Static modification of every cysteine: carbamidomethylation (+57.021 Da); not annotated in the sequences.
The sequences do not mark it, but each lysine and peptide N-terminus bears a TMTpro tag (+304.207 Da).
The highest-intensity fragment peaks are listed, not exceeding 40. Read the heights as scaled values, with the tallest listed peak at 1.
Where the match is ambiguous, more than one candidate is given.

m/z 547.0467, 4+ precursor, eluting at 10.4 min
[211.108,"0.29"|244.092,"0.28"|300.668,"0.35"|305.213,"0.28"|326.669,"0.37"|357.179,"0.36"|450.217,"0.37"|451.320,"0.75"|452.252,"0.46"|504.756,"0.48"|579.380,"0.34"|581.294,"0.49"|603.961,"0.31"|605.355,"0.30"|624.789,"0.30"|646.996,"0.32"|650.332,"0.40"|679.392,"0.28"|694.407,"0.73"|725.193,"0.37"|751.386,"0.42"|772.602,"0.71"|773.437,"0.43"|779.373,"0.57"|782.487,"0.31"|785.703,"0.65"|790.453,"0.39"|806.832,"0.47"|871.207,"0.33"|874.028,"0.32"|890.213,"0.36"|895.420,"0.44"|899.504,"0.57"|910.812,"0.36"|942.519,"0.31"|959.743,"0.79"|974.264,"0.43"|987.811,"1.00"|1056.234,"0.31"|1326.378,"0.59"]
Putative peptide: M(ox)EAENLEQLIDQK (firm)
Mods: oxidation on M1 | Formula: C81[13C]14H159N19[15N]4O32S | Error: -0.7 ppm | Explained intensity: 22% | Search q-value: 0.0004 | Protein match: Laminin subunit gamma-1 (LAMC1, P11047) | Taxon: Homo sapiens | Measured neutral mass: 2184.158 Da | Order taken from the database: A3-N5, L6-I10
Interpreted peaks:
[211.108,"0.29" "?"|244.092,"0.28" "?"|300.668,"0.35" "?"|305.213,"0.28" "intact tag"|326.669,"0.37" "?"|357.179,"0.36" "ENL internal"|450.217,"0.37" "?"|451.320,"0.75" "y1+"|452.252,"0.46" "b1+"|504.756,"0.48" "?"|579.380,"0.34" "y2+"|581.294,"0.49" "b2+"|603.961,"0.31" "?"|605.355,"0.30" "?"|624.789,"0.30" "?"|646.996,"0.32" "?"|650.332,"0.40" "?"|679.392,"0.28" "?"|694.407,"0.73" "y3+"|725.193,"0.37" "?"|751.386,"0.42" "?"|772.602,"0.71" "?"|773.437,"0.43" "?"|779.373,"0.57" "?"|782.487,"0.31" "?"|785.703,"0.65" "?"|790.453,"0.39" "?"|806.832,"0.47" "?"|871.207,"0.33" "?"|874.028,"0.32" "?"|890.213,"0.36" "?"|895.420,"0.44" "b5+"|899.504,"0.57" "?"|910.812,"0.36" "?"|942.519,"0.31" "?"|959.743,"0.79" "?"|974.264,"0.43" "?"|987.811,"1.00" "?"|1056.234,"0.31" "?"|1326.378,"0.59" "?"]

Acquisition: Taxonomy: Homo sapiens. Experimental condition: run type: fraction series; material: spinal cord tissue; extract: high-pH reversed-phase peptide fraction; fraction: 54. enzyme=trypsin. Run on Orbitrap Astral, fragmented with HCD.